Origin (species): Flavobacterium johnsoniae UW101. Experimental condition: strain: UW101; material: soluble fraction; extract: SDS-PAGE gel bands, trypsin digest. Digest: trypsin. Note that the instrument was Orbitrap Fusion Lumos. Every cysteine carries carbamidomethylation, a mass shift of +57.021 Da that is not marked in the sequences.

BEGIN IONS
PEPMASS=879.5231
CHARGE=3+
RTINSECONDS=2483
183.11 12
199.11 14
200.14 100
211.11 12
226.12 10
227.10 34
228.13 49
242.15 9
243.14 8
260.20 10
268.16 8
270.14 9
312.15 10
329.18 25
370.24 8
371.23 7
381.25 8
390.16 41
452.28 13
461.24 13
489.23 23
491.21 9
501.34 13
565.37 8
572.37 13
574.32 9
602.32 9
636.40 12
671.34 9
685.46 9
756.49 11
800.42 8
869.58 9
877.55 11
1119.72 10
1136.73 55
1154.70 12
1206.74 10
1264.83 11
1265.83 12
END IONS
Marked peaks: 260.20 = y2 +IK, 501.34 = y4 +LQ, 572.37 = y5 +A, 685.46 = y6 +L, 756.49 = y7 +A, 869.58 = y8 +L, 1136.73 = y11 +PGI, 1264.83 = y12 +K, 1154.70 = y21^2+, 228.13 = b2 +NI, 329.18 = b3 +T, 370.24 = y3-H2O, 371.23 = y3-NH3, 211.11 = b2-NH3, 312.15 = b3-NH3, 200.14 = a2, 199.11 = int. TP, 227.10 = int. PE, 242.15 = int. LQ, 243.14 = int. NK, 268.16 = int. PGI, 381.25 = int. PGIL, 390.16 = int. PEY, 452.28 = int. PGILA, 489.23 = int. PEYV, 491.21 = int. TPEY, 565.37 = int. PGILAL, 602.32 = int. PEYVL, 1265.83 = y12 M+1
Candidates: {"NITPEYVLSLNKKPGILALALQIK": "90%"}
Mods: none
Formula: C123H210N30O33
Calculated mass: 2635.5677 Da
Protein match: Candidate alpha,alpha-trehalase Glycoside hydrolase family 37 (Fjoh_1262, A5FKH1)
Protein positions: 155-178
Measured neutral mass: 2635.547 Da
Residues whose order the peaks leave open: N1-I2, P4-K12, P14-I16, L21-Q22, I23-K24